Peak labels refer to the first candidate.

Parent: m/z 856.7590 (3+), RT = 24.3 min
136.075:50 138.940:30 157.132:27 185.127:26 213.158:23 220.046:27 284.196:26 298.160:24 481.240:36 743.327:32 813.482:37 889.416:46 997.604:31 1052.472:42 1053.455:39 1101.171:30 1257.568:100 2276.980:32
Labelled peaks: 481.240 is y4; 889.416 is y7 +FFN; 813.482 is b8; 997.604 is b10 +LA; 284.196 is internal-VLA; 136.075 is imm Y
Putative peptide: KKSADVLALADEAGFYFFNGNYK
Match confidence: tentative
Observed mass: 2567.255 Da

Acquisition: Source organism: Mus musculus. The sample: strain: HEK293T (expression host); material: purified recombinant ADAMTSL2-Myc-6xHis protein. Protein digestion was performed with trypsin. Mass spectrometer: Q Exactive. Fragmentation method: HCD.